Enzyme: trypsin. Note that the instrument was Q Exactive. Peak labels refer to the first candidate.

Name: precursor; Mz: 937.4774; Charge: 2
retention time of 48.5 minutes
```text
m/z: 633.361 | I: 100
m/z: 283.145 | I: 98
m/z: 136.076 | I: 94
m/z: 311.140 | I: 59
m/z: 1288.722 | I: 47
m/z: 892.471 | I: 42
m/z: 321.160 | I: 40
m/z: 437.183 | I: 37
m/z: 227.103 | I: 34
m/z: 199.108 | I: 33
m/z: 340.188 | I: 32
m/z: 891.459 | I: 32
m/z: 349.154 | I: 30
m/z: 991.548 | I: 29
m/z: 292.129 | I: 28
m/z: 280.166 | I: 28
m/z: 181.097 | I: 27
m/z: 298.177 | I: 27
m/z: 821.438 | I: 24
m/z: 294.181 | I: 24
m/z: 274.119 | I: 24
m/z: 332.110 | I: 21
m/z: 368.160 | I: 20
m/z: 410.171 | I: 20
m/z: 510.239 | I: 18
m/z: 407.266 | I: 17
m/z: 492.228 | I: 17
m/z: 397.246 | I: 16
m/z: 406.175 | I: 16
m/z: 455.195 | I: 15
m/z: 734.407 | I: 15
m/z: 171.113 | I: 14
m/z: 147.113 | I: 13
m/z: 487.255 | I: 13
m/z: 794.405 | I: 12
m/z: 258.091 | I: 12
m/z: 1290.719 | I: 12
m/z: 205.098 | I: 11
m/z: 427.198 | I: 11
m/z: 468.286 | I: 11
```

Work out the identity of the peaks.
136.076,imm(Y)
147.113,y1+
171.113,int(VA)
181.097,int(PT-H2O)
199.108,int(PT)
205.098,int(FG)
227.103,int(PE)
274.119,int(FGS-H2O)
280.166,int(PTV-H2O)
283.145,a2+
292.129,int(FGS)
294.181,y2+
298.177,int(PTV)
311.140,b2+
340.188,int(PEL)
368.160,b3+
397.246,int(PTVV)
407.266,y3+
427.198,a4+
437.183,b4-H2O+
455.195,b4+
487.255,int(PELF)
633.361,y5+
734.407,y6+
821.438,y7+
892.471,y8+
991.548,y9+
1288.722,y12+

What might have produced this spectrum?
YFGSMPTVVASTPELFK
Probability correct: 0.99
Other contenders: none found

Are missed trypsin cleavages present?
Missed cleavages: none.